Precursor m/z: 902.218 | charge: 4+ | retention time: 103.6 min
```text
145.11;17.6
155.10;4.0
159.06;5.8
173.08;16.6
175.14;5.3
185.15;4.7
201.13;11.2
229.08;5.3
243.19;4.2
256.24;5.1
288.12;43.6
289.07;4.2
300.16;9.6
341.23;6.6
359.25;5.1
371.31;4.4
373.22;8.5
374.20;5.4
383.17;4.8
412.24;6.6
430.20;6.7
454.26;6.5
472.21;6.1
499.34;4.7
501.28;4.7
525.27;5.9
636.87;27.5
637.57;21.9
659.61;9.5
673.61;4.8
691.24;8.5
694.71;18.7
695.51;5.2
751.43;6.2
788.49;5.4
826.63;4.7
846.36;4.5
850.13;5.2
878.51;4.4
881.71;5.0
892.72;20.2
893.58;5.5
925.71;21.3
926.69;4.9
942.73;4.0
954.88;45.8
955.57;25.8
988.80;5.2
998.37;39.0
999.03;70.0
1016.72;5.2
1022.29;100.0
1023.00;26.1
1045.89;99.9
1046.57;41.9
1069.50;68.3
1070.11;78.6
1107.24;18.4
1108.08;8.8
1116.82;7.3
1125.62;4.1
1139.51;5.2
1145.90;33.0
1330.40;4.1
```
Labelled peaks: 175.14 (y1), 229.08 (y4++), 691.24 (y6), 636.87 (y11++), 694.71 (y12++), 988.80 (y17++), 659.61 (y17+++), 892.72 (y24+++), 925.71 (y25+++), 954.88 (y26+++), 998.37 (y27+++), 1022.29 (y28+++), 1069.50 (y30+++), 1107.24 (y31+++), 173.08 (b2), 288.12 (b3), 201.13 (b4++), 472.21 (b5), 155.10 (b2-H2O), 383.17 (b4-H2O), 454.26 (b5-H2O), 525.27 (b6-H2O), 145.11 (a2), 373.22 (a4 or b8++), 1045.89 (y18++ or y29+++)
First choice: TADIAAAMSVEALLGTDRVFADDLQALRPHPGQR, 0.99
PTMs: none
Molecular formula: C155H253N47O50S
Share of listed intensity explained: 57%
Bond coverage: 15 of 33
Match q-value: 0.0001
Precursor neutral mass: 3604.843 Da

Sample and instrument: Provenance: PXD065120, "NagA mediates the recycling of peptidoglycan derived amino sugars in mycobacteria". The sample comes from Mycolicibacterium smegmatis. Sample conditions: material: whole cells; medium: Middlebrook 7H9; time: mid-exponential phase (OD600 0.8); genotype: wild type. The protein sample was treated with trypsin for digestion. Note that the instrument was Orbitrap Fusion. MS2 resolution: low (0.5 m/z tolerance).